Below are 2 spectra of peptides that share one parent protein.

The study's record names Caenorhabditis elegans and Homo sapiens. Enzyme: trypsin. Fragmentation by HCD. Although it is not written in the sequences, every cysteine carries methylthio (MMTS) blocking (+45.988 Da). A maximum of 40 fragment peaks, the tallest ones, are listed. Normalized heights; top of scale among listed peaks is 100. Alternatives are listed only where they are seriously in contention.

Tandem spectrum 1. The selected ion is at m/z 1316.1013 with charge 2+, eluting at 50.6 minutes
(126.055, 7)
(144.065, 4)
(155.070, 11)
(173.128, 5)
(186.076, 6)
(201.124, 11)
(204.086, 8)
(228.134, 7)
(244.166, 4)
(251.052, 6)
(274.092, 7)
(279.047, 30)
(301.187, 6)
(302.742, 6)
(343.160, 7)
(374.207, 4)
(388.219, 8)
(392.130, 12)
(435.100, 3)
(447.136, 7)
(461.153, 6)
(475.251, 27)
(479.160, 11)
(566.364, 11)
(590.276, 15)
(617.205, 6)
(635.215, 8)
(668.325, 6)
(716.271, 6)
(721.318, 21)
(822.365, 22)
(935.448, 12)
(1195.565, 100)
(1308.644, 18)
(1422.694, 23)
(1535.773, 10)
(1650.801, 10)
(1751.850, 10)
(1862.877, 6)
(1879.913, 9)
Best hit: CELSSSVQTDINLPYLTMDSSGPK 0.99
What each peak is: 244.17 is y2, 301.19 is y3, 388.22 is y4, 475.25 is y5, 590.28 is y6, 721.32 is y7, 822.37 is y8, 935.45 is y9, 1195.57 is y11, 1308.64 is y12, 1422.69 is y13, 1535.77 is y14, 1650.80 is y15, 1751.85 is y16, 1879.91 is y17, 279.05 is b2, 392.13 is b3, 479.16 is b4, 1862.88 is y17-NH3, 461.15 is b4-H2O, 635.22 is b6-H2O, 251.05 is a2, 173.13 is int(LS-CO), 201.12 is int(LS), 228.13 is int(VQ), 343.16 is int(DIN), 374.21 is int(LPY)

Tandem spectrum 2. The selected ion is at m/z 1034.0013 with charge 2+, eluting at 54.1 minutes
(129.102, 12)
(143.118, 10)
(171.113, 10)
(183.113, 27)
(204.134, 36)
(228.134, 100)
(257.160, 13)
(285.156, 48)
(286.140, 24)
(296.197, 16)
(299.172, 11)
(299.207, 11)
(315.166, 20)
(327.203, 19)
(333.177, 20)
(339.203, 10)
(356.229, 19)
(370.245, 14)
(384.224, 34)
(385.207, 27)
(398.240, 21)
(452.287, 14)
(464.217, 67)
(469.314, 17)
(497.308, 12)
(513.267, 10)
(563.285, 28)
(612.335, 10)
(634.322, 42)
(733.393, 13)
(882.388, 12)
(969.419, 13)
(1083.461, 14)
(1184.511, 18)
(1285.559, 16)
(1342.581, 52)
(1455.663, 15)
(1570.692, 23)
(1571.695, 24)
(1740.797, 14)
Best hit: GAVVGIDLGTTNSCVAVMEGK 0.99
What each peak is: 204.13 is y2, 333.18 is y3, 464.22 is y4, 563.29 is y5, 634.32 is y6, 733.39 is y7, 882.39 is y8, 969.42 is y9, 1083.46 is y10, 1184.51 is y11, 1285.56 is y12, 1342.58 is y13, 1455.66 is y14, 1570.69 is y15, 1740.80 is y17, 228.13 is b3, 327.20 is b4, 384.22 is b5, 497.31 is b6, 612.34 is b7, 129.10 is y1-H2O, 315.17 is y3-H2O, 299.21 is a4, 356.23 is a5, 469.31 is a6, 143.12 is int(AV-CO), 171.11 is int(AV), 286.14 is int(GID), 385.21 is int(VGID), 1571.70 is y15 isotope

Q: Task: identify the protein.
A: Stress-70 protein, mitochondrial (HSPA9, P38646, Homo sapiens).

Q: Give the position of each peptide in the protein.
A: GAVVGIDLGTTNSCVAVMEGK (53-73), CELSSSVQTDINLPYLTMDSSGPK (317-340).

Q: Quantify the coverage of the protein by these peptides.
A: The covered part amounts to 45 of 679 residues (7%).